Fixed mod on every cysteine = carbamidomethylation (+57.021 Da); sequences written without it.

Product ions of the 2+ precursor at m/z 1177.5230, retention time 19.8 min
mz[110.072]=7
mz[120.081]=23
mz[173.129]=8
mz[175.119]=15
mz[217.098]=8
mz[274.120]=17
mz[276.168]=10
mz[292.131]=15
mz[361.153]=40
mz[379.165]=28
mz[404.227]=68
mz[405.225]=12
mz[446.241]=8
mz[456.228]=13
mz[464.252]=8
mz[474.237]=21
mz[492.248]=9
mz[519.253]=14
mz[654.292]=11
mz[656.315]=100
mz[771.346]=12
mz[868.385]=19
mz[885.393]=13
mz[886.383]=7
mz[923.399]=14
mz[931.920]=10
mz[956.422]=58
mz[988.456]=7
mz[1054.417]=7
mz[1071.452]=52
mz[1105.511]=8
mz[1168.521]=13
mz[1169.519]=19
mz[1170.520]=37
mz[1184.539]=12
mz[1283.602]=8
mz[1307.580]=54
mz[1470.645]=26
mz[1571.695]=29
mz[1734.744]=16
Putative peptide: GSFSIQYTYHVDANDHDQSR[+14.0157]
Match confidence: tentative, 60%
Could also be: GSFSIQYTYHVDANDHD[+14.0157]QSR [speculative, 10%]; other [speculative, 30%]
Measured neutral mass: 2353.031 Da
Matched peaks, taking the likeliest candidate:
ion	m/z
y2+ +SR[+14.0157]	276.168
y3+ +Q	404.227
y4+ +D	519.253
y5+ +H	656.315
y6+ +D	771.346
y7+ +N	885.393
y8+ +A	956.422
y9+ +D	1071.452
y10+ +V	1170.520
y11+ +H	1307.580
y11++	654.292
y12+ +Y	1470.645
y13+ +T	1571.695
y14+ +Y	1734.744
y15++ +Q	931.920
y16++ +I	988.456
y18++ +FS	1105.511
b3+ +GSF	292.131
b4+ +S	379.165
b5+ +I	492.248
b10+	1184.539
b11+ +V	1283.602
y9-NH3+	1054.417
y15-NH3++	923.399
b3-H2O+	274.120
b4-H2O+	361.153
b5-H2O+	474.237
a5+	464.252
parent-H2O++	1168.521
imm H	110.072
imm F	120.081

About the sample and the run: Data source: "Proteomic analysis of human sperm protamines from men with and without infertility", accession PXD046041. Biological source: Homo sapiens. Hypotonic sperm lysis, reduction/alkylation, HCl acid extraction and TCA precipitation of protamines; SDS-PAGE protamine 1/2 bands digested with trypsin, chymotrypsin or elastase; nanoLC C18 30 min gradient, Orbitrap Fusion Lumos data-dependent MS/MS. Experimental condition: material: sperm; extract: acid-extracted protamines, gel bands of protamine 1 and 2. Proteins were digested with trypsin. Acquisition instrument: Orbitrap Fusion Lumos.